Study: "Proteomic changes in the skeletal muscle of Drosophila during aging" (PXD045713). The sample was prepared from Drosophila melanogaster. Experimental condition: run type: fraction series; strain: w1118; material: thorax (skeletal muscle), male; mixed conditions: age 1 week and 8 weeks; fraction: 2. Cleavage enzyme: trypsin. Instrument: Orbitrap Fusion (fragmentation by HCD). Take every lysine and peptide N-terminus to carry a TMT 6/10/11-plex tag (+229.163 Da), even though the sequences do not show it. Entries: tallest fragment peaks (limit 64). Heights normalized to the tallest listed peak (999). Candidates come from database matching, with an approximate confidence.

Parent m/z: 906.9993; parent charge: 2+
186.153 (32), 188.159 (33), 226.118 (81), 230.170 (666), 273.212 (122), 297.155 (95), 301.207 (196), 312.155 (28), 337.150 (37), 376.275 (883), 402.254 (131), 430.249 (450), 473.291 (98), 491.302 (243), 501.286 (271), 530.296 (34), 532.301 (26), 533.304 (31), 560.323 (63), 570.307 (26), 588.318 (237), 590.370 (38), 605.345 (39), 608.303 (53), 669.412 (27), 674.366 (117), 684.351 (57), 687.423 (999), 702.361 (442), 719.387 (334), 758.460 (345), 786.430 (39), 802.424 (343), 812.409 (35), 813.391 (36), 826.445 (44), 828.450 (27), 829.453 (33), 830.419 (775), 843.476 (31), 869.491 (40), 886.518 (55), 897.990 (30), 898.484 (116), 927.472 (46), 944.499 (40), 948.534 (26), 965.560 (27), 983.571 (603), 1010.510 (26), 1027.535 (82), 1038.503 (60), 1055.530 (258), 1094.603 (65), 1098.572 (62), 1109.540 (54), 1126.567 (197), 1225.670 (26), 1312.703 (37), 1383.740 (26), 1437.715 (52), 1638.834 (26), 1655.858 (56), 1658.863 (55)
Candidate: AEASNQPQAPVDK, 99%
Modified residues: only the fixed ones; Calculated monoisotopic mass: 1811.9783 Da; Intensity explained: 90%; Cleavages seen: 12 of 12; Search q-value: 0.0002; From protein: Cuticular protein 72Ec (Cpr72Ec, Q9VV46); Species: Drosophila melanogaster; Order not shown by the fragments: none
Identified fragments: y4 at 687.423 | y1 at 376.275 | b6 at 830.419 | tag ion at 230.170 | y7 at 983.571 | b2 at 430.249 | b5 at 702.361 | y5 at 758.460 | a6 at 802.424 | b3 at 501.286 | b8 at 1055.530 | y2 at 491.302 | b4 at 588.318 | b9 at 1126.567 | b1 at 301.207 | a2 at 402.254 | a1 at 273.212 | a5 at 674.366 | parent-NH3^2 at 898.484 | a3 at 473.291 | int. PQA at 297.155 | a8 at 1027.535 | int. QP at 226.118 | y8-NH3 at 1094.603 | a4 at 560.323 | a9 at 1098.572 | b8-NH3 at 1038.503 | b5-H2O at 684.351 | y6 at 886.518 | b9-NH3 at 1109.540 | int. PQAPVD at 608.303 | b12 at 1437.715 | b7 at 927.472 | y6-NH3 at 869.491 | y3 at 590.370 | y10 at 1312.703 | b6-NH3 at 813.391 | b6-H2O at 812.409 | parent-H2O^2 at 897.990 | int. PVD at 312.155 | y7-H2O at 965.560 | y4-H2O at 669.412 | b4-H2O at 570.307 | y9 at 1225.670 | y11 at 1383.740